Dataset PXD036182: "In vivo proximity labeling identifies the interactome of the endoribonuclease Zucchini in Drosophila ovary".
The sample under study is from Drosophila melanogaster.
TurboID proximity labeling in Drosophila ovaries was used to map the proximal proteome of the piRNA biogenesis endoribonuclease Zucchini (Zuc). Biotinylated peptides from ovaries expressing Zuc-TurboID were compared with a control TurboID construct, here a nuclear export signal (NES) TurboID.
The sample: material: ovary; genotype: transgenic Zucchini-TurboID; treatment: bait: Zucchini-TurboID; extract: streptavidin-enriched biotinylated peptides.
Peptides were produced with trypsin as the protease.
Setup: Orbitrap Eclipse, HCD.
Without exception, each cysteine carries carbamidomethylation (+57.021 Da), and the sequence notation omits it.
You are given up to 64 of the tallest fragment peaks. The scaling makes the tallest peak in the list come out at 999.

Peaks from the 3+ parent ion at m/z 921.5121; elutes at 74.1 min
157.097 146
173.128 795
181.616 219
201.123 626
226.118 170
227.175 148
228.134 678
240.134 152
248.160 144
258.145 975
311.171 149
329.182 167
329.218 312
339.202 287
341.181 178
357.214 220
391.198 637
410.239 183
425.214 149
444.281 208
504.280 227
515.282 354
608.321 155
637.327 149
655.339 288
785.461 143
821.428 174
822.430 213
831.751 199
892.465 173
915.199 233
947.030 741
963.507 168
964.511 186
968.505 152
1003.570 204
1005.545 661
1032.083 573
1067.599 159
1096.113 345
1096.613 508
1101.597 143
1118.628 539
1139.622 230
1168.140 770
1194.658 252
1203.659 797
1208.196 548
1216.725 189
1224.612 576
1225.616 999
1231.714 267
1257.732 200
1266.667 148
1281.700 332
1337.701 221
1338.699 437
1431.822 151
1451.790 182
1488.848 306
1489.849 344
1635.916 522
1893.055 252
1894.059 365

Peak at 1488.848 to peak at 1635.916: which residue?
Delta = 147.068; match: phenylalanine (F) (residue mass 147.068).

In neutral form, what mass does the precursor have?
The calculation (m/z − 1.00728) × 3 returns 2761.514 Da.

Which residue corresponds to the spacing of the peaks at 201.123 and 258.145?
Delta = 57.022; match: glycine (G) (residue mass 57.021).

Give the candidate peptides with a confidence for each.
TVGVAGSGAGIGTVFGSLIIGYARNPSLK
How sure: firm

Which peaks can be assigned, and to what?
157.097 [internal VG]; 173.128 [a2]; 201.123 [b2]; 227.175 [internal LI]; 228.134 [internal GVA]; 240.134 [b3-H2O]; 258.145 [b3]; 329.182 [internal GIGT]; 329.218 [y3-H2O]; 339.202 [b4-H2O]; 357.214 [b4]; 391.198 [internal VFGS]; 410.239 [b5-H2O]; 444.281 [y4]; 785.461 [y7]; 947.030 [y18^2+]; 1003.570 [y19^2+]; 1005.545 [y9]; 1032.083 [y20^2+]; 1067.599 [y21^2+]; 1096.113 [y22^2+]; 1096.613 [y22^2+ 13C]; 1101.597 [y10-NH3]; 1118.628 [y10]; 1139.622 [y23^2+]; 1168.140 [y24^2+]; 1194.658 [y25-H2O^2+]; 1203.659 [y25^2+]; 1231.714 [y11]; 1281.700 [y27^2+]; 1431.822 [y13]; 1488.848 [y14]; 1489.849 [y14 13C]; 1635.916 [y15]; 1893.055 [y18]; 1894.059 [y18 13C]

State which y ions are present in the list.
y4, y7, y9, y10, y11, y13, y14, y15, y18, y19, y20, y21, y22, y23, y24, y25 and y27.

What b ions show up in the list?
b2, b3 and b4.

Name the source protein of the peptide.
ATPase protein 9 (ATPsynC, Q6NN09), residues 78 to 106 (not unique: other genes encoding it, 1).